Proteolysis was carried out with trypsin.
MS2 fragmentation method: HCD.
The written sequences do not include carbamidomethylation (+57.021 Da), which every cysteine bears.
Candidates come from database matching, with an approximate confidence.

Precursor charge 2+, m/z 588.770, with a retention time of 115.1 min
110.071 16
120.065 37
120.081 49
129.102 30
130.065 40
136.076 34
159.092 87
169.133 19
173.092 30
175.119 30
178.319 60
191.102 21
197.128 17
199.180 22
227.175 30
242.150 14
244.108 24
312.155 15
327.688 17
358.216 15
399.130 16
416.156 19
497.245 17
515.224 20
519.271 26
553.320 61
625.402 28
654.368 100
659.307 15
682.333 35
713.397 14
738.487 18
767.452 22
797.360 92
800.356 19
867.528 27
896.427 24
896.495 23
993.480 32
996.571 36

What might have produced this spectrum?
#1 WGGDVVEGWAT 99%

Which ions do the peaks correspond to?
m/z 120.065: y1
m/z 191.102: y2
m/z 244.108: b2
m/z 416.156: b4
m/z 515.224: b5
m/z 800.356: b8
m/z 173.092: y2-H2O
m/z 159.092: imm W